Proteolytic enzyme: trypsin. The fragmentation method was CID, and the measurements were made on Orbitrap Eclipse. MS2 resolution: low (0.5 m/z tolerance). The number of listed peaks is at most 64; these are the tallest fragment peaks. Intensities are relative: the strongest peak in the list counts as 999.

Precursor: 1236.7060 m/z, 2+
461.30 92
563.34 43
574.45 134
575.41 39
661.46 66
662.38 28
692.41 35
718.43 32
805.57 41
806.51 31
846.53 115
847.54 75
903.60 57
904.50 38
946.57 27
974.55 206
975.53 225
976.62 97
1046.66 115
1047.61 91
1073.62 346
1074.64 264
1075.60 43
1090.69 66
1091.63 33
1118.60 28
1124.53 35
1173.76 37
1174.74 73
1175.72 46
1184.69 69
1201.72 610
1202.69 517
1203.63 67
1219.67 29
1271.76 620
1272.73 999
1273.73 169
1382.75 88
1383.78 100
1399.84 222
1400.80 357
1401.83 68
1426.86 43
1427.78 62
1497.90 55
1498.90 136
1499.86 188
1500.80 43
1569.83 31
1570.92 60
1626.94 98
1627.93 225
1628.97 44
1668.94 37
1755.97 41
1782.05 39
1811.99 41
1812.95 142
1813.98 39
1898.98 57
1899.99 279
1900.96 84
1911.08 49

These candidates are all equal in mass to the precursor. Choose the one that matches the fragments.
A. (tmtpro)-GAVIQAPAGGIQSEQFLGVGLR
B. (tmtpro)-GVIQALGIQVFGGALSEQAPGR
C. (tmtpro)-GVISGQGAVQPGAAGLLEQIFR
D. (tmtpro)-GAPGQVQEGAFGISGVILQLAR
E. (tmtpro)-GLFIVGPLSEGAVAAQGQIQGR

It's C: (tmtpro)-GVISGQGAVQPGAAGLLEQIFR.

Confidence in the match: good
Fragment ions: 461.30: b2; 563.34: y4; 574.45: b3; 575.41: b3 M+1; 661.46: b4; 662.38: b4 M+1; 692.41: y5; 718.43: b5; 805.57: y6; 846.53: b6; 847.54: b6 M+1; 903.60: b7; 904.50: b7 M+1; 946.57: a8; 974.55: b8; 975.53: y8; 976.62: y8 M+1; 1046.66: y9; 1047.61: y9 M+1; 1073.62: b9; 1074.64: b9 M+1; 1173.76: a10; 1174.74: y11; 1175.72: y11 M+1; 1184.69: b10-17; 1201.72: b10; 1202.69: b10 M+1; 1271.76: y12; 1382.75: y13-17; 1399.84: y13; 1426.86: b13; 1497.90: b14; 1498.90: y14; 1569.83: y15; 1626.94: y16; 1811.99: y18; 1898.98: y19